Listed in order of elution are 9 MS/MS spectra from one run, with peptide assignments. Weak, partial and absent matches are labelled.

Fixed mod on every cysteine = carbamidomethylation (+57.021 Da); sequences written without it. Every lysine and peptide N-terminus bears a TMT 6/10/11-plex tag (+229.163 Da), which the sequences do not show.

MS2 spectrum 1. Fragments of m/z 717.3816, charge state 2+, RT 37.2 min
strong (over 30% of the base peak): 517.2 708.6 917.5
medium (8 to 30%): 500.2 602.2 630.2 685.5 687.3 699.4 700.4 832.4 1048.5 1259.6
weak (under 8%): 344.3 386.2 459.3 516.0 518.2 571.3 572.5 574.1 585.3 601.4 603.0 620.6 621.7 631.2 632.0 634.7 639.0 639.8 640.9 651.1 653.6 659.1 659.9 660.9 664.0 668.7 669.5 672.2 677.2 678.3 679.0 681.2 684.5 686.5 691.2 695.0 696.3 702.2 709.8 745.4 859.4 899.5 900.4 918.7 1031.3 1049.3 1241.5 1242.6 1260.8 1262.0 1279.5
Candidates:
1. RSESLDNVQ[Deamidated]R (prob. 95%)
Elemental formula: C55[13C]4H101N18[15N]O22 | Backbone bonds with an ion: 5 of 9
Peak identities:
| m/z | ion |
|---|---|
| 386.2 | b1 |
| 500.2 | y4-NH3 |
| 517.2 | y4 |
| 518.2 | y4 isotope |
| 585.3 | b3-NH3 |
| 602.2 | b3 |
| 630.2 | b9²⁺ |
| 708.6 | prec-H2O²⁺ |
| 745.4 | y6 |
| 832.4 | y7 |
| 900.4 | b6-NH3 |
| 917.5 | b6 |
| 1048.5 | y9 |
| 1049.3 | y9 isotope |
| 1241.5 | b9-H2O |
| 1242.6 | b9-NH3 |
| 1259.6 | b9 |
| 1260.8 | b9 isotope |

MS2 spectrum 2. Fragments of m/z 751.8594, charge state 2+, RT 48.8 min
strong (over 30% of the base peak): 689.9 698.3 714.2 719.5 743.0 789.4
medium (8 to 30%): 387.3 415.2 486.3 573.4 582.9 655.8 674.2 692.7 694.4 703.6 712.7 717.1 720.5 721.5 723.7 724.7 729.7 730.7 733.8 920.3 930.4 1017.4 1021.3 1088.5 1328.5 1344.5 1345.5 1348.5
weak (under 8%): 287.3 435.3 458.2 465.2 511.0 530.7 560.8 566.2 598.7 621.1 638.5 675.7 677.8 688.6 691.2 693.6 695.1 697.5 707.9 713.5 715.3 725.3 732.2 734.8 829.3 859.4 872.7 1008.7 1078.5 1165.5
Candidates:
1. GQASTDMTGSYR (prob. 99%)
Elemental formula: C58[13C]4H100N17[15N]O23S | Backbone bonds with an ion: 10 of 11 | Termini: one end was not made by the enzyme
Peak identities:
| m/z | ion |
|---|---|
| 387.3 | a2 |
| 415.2 | b2 |
| 458.2 | a3 |
| 465.2 | y4-NH3 |
| 486.3 | b3 |
| 566.2 | y5-NH3 |
| 573.4 | b4 |
| 674.2 | b5 |
| 714.2 | y6 |
| 715.3 | y6 isotope |
| 743.0 | prec-H2O²⁺ |
| 789.4 | b6 |
| 829.3 | y7 |
| 920.3 | b7 |
| 930.4 | y8 |
| 1017.4 | y9 |
| 1021.3 | b8 |
| 1078.5 | b9 |
| 1088.5 | y10 |
| 1165.5 | b10 |
| 1328.5 | b11 |

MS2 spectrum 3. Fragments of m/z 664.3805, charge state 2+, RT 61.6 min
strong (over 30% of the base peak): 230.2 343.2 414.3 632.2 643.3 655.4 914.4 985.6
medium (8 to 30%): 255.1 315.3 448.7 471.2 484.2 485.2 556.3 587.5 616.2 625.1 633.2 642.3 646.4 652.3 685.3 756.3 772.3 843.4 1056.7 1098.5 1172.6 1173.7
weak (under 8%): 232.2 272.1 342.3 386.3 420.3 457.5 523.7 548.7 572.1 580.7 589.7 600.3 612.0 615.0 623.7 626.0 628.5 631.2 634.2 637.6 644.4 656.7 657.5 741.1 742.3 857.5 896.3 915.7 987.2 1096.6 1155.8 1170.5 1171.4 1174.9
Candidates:
1. LAAAEATGAAPR (prob. 99%)
Elemental formula: C54[13C]4H99N16[15N]O18 | Backbone bonds with an ion: 7 of 11 | Termini: one end was not made by the enzyme
Peak identities:
| m/z | ion |
|---|---|
| 255.1 | y2-NH3 |
| 272.1 | y2 |
| 315.3 | a1 |
| 343.2 | y3 or b1 |
| 386.3 | a2 |
| 414.3 | b2 or y4 |
| 448.7 | y10-H2O²⁺ |
| 471.2 | y5 |
| 485.2 | b3 |
| 556.3 | b4 |
| 643.3 | y7 |
| 644.4 | y7 isotope |
| 655.4 | prec-H2O²⁺ |
| 685.3 | b5 |
| 756.3 | b6 |
| 772.3 | y8 |
| 843.4 | y9 |
| 857.5 | b7 |
| 914.4 | y10 |
| 985.6 | y11 or b9 |
| 1056.7 | b10 |

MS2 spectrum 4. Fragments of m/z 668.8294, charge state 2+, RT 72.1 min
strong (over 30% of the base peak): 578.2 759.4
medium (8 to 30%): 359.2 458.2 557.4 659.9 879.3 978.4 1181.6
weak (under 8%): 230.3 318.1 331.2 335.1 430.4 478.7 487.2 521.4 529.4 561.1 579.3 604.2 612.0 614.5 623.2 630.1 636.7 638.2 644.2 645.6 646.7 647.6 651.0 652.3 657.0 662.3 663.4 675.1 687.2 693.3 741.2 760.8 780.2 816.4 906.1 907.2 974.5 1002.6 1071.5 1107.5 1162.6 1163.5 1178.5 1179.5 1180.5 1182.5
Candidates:
1. EVVSN[Deamidated]GWCR (prob. 99%)
Elemental formula: C54[13C]4H90N15[15N]O18S | Backbone bonds with an ion: 8 of 8
Peak identities:
| m/z | ion |
|---|---|
| 318.1 | y2-NH3 |
| 331.2 | a1 |
| 335.1 | y2 |
| 359.2 | b1 |
| 430.4 | a2 |
| 458.2 | b2 |
| 557.4 | b3 |
| 578.2 | y4 |
| 579.3 | y4 isotope |
| 644.2 | b4 |
| 659.9 | prec-H2O²⁺ |
| 693.3 | y5 |
| 759.4 | b5 |
| 780.2 | y6 |
| 816.4 | b6 |
| 879.3 | y7 |
| 978.4 | y8 |
| 1002.6 | b7 |
| 1162.6 | b8 |
| 1163.5 | b8 isotope |

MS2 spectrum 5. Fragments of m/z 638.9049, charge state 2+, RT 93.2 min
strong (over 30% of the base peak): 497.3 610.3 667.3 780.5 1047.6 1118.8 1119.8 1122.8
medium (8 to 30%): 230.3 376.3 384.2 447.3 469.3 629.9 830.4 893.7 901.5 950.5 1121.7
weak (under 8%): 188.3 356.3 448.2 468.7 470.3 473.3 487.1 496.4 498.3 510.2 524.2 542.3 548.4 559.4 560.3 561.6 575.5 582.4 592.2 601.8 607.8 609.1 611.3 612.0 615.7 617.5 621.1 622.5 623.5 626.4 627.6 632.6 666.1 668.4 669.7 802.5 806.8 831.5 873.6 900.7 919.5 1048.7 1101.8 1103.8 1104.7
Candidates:
1. PGILGYAK (prob. 99%)
Elemental formula: C55[13C]8H103N11[15N]2O14 | Backbone bonds with an ion: 6 of 7
Peak identities:
| m/z | ion |
|---|---|
| 376.3 | y1 |
| 384.2 | b2 |
| 447.3 | y2 |
| 448.2 | y2 isotope |
| 469.3 | a3 |
| 497.3 | b3 |
| 498.3 | b3 isotope |
| 582.4 | a4 |
| 610.3 | y3 or b4 |
| 629.9 | prec-H2O²⁺ |
| 667.3 | y4 |
| 668.4 | y4 isotope |
| 780.5 | y5 |
| 802.5 | a6 |
| 830.4 | b6 |
| 831.5 | b6 isotope |
| 893.7 | y6 |
| 901.5 | b7 |
| 950.5 | y7 |

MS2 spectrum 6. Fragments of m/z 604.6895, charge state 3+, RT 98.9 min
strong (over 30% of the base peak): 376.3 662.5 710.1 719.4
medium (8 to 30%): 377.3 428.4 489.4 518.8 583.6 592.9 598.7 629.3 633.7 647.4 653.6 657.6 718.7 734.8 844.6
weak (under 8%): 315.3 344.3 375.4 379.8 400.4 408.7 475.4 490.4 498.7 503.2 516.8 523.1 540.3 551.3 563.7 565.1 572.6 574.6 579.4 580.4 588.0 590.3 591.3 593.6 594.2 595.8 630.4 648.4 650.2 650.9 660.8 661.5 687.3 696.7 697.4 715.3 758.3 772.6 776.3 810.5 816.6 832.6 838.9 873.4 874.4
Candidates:
1. SSVVLTGYEGTIK (prob. 99%)
Elemental formula: C76[13C]8H140N16[15N]2O25 | Backbone bonds with an ion: 7 of 12 | Termini: one end was not made by the enzyme
Peak identities:
| m/z | ion |
|---|---|
| 376.3 | y1 |
| 377.3 | y1 isotope |
| 428.4 | b7-H2O²⁺ |
| 489.4 | y2 |
| 490.4 | y2 isotope |
| 503.2 | b3 |
| 518.8 | b8²⁺ |
| 583.6 | b9²⁺ |
| 598.7 | prec-H2O³⁺ |
| 647.4 | y4 |
| 648.4 | y4 isotope |
| 653.6 | b11-H2O²⁺ |
| 662.5 | b11²⁺ |
| 710.1 | b12-H2O²⁺ |
| 715.3 | b5 |
| 816.6 | b6 |

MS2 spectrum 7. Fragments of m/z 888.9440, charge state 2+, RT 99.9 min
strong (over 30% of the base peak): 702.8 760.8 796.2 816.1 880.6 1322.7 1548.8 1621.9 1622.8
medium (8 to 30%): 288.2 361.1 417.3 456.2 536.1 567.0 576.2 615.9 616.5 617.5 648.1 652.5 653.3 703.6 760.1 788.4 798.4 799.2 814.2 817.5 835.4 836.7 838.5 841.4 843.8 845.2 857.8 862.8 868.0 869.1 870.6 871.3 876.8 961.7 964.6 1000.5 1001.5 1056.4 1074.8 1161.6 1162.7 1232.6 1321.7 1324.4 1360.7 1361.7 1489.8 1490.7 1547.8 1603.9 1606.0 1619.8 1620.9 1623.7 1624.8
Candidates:
1. PECSLAICAEELR (prob. 99%)
Elemental formula: C71[13C]4H126N19[15N]O25S2 | Backbone bonds with an ion: 7 of 12
Peak identities:
| m/z | ion |
|---|---|
| 288.2 | y2 |
| 417.3 | y3 |
| 456.2 | b2 |
| 616.5 | b3 |
| 617.5 | y5 |
| 788.4 | a5 |
| 798.4 | b5-H2O |
| 816.1 | b5 |
| 961.7 | y8 |
| 1000.5 | b7 |
| 1161.6 | y10 |
| 1162.7 | y10 isotope |
| 1321.7 | y11 |
| 1360.7 | b10 |
| 1489.8 | b11 |

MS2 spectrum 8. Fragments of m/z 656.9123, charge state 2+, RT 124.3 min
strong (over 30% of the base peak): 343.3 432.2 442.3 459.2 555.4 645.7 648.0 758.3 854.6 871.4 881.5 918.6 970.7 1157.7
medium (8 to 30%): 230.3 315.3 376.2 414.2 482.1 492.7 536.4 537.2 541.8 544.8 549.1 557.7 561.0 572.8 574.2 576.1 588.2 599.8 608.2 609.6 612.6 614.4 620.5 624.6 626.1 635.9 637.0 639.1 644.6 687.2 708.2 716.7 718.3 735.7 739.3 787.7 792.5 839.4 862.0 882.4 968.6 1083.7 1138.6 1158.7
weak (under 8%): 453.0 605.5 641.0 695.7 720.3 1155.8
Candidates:
1. LVLALN[Deamidated]NLGR (prob. 99%)
Elemental formula: C56[13C]4H106N15[15N]O16 | Backbone bonds with an ion: 8 of 9
Peak identities:
| m/z | ion |
|---|---|
| 315.3 | a1 |
| 343.3 | b1 |
| 414.2 | a2 |
| 442.3 | b2 |
| 459.2 | y4 |
| 555.4 | b3 |
| 574.2 | y5 |
| 648.0 | prec-H2O²⁺ |
| 687.2 | y6 |
| 739.3 | b5 |
| 758.3 | y7 |
| 854.6 | b6 |
| 871.4 | y8 |
| 968.6 | b7 |
| 970.7 | y9 |
| 1138.6 | b9 |

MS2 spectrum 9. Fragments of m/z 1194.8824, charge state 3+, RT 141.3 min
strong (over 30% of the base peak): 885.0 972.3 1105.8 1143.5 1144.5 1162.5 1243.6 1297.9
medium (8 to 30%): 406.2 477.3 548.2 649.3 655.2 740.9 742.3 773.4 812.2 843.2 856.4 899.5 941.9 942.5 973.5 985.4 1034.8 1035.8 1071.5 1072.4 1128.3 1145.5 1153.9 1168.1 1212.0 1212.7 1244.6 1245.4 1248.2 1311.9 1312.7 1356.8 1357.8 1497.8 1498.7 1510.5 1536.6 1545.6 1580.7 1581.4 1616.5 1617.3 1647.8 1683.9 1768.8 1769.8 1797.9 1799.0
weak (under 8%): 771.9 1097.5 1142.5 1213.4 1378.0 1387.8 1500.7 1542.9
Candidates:
1. YQGFM[Oxidation]ESAPASVDANPEWLGDVCYTAAACR isolated at M+1 (prob. 70%)
2. YQ[Deamidated]GFM[Oxidation]ESAPASVDANPEWLGDVCYTAAACR (prob. 5%)
3. YQGFM[Oxidation]ESAPASVDAN[Deamidated]PEWLGDVCYTAAACR (prob. 5%)
The 1 Da shift has two readings: isotope or deamidation.
Peak identities under the best match:
| m/z | ion |
|---|---|
| 406.2 | y3 |
| 477.3 | y4 |
| 548.2 | y5 |
| 649.3 | y6 |
| 771.9 | y13²⁺ |
| 885.0 | y15²⁺ |
| 941.9 | y16²⁺ |
| 972.3 | y8 |
| 1034.8 | y18²⁺ |
| 1071.5 | y9 |
| 1128.3 | y20²⁺ |
| 1142.5 | b8-NH3 |
| 1212.0 | y22²⁺ |
| 1243.6 | y11 |
| 1244.6 | y11 isotope |
| 1542.9 | y13 |
| 1768.8 | y15 |
| 1769.8 | y15 isotope |

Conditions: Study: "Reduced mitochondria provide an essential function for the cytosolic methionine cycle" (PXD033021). The material is from Paratrimastix pyriformis. Sample details: material: cells; tmt channels: differential centrifugation subcellular fractions (LOPIT). The digestion used trypsin. The mass spectrometer used was Orbitrap Fusion, with CID as the fragmentation method. Fragment tolerance: 0.5 m/z.